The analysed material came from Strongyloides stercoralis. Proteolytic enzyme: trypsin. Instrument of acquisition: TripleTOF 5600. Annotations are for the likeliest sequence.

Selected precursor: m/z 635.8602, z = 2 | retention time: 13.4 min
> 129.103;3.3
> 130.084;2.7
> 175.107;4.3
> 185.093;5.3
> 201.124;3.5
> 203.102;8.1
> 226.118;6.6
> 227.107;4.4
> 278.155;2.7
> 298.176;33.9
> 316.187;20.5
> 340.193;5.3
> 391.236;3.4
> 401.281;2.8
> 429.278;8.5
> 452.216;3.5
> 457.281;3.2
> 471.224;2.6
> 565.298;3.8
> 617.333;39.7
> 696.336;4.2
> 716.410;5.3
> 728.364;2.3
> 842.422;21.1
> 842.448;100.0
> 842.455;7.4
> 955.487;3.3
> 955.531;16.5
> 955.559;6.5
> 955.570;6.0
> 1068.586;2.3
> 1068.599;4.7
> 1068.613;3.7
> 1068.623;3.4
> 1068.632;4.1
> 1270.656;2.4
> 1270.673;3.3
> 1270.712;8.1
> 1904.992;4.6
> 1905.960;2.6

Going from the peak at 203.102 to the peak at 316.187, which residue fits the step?
The step is 113.085; leucine or isoleucine (L/I) has residue mass 113.084 and matches it.

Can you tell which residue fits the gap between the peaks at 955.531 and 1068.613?
The residue matching the gap of 113.082 is leucine or isoleucine (L/I), residue mass 113.084.

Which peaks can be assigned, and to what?
129.10 -> y1-18, 130.08 -> y1-17, 175.11 -> a2, 185.09 -> b2-18, 203.10 -> b2, 226.12 -> PQ internal, 278.16 -> y2, 298.18 -> b3-18, 316.19 -> b3, 391.24 -> y3, 429.28 -> b4, 452.22 -> PQPE internal, 565.30 -> PQPEL internal, 617.33 -> y5, 696.34 -> PQPELM internal, 728.36 -> y6-17, 842.45 -> y7, 955.53 -> y8, 1068.61 -> y9, 1270.71 -> p

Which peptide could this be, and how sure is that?
TTILPQPELMK (99%)

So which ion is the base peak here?
You are looking at y7 at m/z 842.448, which corresponds to the last 7 residues (PQPELMK), charge 1+.

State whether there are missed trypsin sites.
There are none.

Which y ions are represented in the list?
y2, y3, y5, y7, y8 and y9.